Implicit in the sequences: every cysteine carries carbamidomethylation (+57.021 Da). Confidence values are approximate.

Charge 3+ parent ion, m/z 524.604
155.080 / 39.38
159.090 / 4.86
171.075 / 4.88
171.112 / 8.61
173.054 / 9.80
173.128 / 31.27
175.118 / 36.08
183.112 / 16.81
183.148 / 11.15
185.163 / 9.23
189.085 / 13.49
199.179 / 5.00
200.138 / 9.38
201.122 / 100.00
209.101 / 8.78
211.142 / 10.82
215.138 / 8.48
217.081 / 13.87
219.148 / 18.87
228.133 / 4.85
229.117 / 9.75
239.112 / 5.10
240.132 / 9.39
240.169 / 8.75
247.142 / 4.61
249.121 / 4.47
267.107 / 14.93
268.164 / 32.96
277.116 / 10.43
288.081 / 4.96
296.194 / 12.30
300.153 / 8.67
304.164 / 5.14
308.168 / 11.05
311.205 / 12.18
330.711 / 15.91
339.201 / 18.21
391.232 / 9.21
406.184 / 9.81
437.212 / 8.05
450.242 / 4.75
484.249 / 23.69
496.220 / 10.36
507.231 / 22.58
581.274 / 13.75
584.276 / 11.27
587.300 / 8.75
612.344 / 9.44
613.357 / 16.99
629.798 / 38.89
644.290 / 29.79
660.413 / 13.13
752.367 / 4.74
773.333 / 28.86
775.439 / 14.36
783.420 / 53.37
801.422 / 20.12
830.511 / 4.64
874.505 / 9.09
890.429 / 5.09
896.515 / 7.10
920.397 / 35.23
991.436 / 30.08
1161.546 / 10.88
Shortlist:
  LSLPGLAFEHTACR [tentative]
  ISLPGLAFEHTACR [tentative]
I/L variants: identical fragment masses.
Interpreted peaks, assuming the first: internal PG (155.080); internal GL (171.112); a2 (173.128); y1 (175.118); b2-H2O (183.112); internal LP-CO (183.148); b2 (201.122); internal LP (211.142); internal HT (239.112); internal FE-CO (249.121); internal EH (267.107); internal LPG (268.164); internal FE (277.116); b3-H2O (296.194); internal PGLA (339.201); y3 (406.184); y8^2 (496.220); y4 (507.231); y10^2 (581.274); y11^2 (629.798); y5 (644.290); y6 (773.333); y7 (920.397); y8 (991.436); y10 (1161.546)

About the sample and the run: Protease used: trypsin. The instrument was Q Exactive.